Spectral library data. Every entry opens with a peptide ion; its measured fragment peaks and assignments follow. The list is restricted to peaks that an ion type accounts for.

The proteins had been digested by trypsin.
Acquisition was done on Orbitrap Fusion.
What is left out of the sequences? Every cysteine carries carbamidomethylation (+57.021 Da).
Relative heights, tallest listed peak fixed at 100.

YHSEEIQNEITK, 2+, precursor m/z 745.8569
230.148 = 4 y2-H2O
248.159 = 20 y2
273.133 = 22 a2
301.129 = 100 b2
361.244 = 8 y3
388.160 = 8 b3
490.284 = 5 y4
604.330 = 11 y5
646.246 = 4 b5
655.317 = 12 y11-H2O²⁺
664.326 = 19 y11²⁺
732.381 = 5 y6
736.851 = 14 precursor-H2O²⁺
759.332 = 4 b6
974.514 = 4 y8
1103.555 = 7 y9
1190.584 = 52 y10
Est. probability: 99%

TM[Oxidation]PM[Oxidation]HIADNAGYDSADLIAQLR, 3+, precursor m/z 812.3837
159.077 = 13 int(SA)
175.118 = 77 y1
185.091 = 11 b2-CH4SO
185.127 = 16 int(IA)
187.071 = 14 int(AD)
245.095 = 12 int(M[Oxidation]P)
249.090 = 61 b2
288.202 = 15 y2
416.261 = 14 y3
487.298 = 100 y4
557.737 = 14 b10²⁺
600.381 = 77 y5
713.462 = 69 y6
828.490 = 74 y7
899.534 = 59 y8
986.554 = 87 y9
Est. probability: 99%